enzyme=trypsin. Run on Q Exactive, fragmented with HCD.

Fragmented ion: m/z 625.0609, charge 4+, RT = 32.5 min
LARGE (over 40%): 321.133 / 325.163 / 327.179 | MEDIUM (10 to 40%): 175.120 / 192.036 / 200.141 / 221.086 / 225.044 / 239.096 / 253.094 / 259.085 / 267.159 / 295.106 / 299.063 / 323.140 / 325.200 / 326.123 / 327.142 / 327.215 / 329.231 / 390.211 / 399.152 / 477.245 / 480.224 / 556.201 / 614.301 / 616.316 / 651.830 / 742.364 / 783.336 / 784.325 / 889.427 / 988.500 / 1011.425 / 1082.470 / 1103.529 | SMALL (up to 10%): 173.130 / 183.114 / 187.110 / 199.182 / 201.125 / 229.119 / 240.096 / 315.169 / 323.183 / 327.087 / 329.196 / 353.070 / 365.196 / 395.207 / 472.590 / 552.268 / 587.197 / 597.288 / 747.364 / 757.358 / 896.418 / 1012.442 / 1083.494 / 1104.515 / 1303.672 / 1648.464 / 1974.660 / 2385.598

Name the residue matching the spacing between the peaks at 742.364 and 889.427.
Measured gap 147.063 versus residue mass 147.068: a match to phenylalanine (F).

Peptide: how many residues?
A total of 22 residues.

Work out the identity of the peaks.
175.120: y1; 390.211: y3; 477.245: y4; 614.301: y5; 742.364: y6; 889.427: y7; 988.500: y8; 1103.529: y9; 552.268: y9^2+; 616.316: y10^2+; 651.830: y11^2+; 472.590: y12^3+; 757.358: y20^3+; 365.196: b3; 480.224: b4; 783.336: b7; 896.418: b8; 1011.425: b9; 1082.470: b10; 200.141: a2; 315.169: int AKD

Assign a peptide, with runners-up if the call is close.
1) NIHDTSDLDAIAKDVFQHSQSR - 99%

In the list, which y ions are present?
y1, y3, y4, y5, y6, y7, y8, y9, y10, y11, y12 and y20.